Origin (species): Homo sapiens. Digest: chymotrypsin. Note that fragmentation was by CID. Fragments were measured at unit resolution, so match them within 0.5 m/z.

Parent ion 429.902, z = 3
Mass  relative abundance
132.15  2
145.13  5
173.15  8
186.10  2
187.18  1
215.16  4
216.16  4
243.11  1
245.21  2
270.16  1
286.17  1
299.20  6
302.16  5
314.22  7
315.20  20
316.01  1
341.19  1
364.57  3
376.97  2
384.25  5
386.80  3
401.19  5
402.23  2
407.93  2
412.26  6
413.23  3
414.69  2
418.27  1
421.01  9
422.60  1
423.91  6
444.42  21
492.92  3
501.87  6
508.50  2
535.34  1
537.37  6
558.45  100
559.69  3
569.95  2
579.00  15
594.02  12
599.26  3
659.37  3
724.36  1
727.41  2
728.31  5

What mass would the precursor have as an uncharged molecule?
Subtract 1.00728 from the m/z and multiply the result by 3: 1286.684 Da.

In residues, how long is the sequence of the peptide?
It contains 12 residues.

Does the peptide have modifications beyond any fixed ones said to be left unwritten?
Modifications to report: none.

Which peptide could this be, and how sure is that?
TALDDRKEGAVL [confident, 99%]

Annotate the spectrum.
132.15 = y1, 145.13 = a2, 173.15 = b2, 302.16 = y3, 386.80 = y7²⁺, 401.19 = b4, 402.23 = b4 isotope, 444.42 = y8²⁺, 501.87 = y9²⁺, 558.45 = y10²⁺, 579.00 = b11²⁺, 594.02 = y11²⁺

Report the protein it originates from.
Sulfhydryl oxidase 1 (QSOX1, O00391), residues 373 to 384.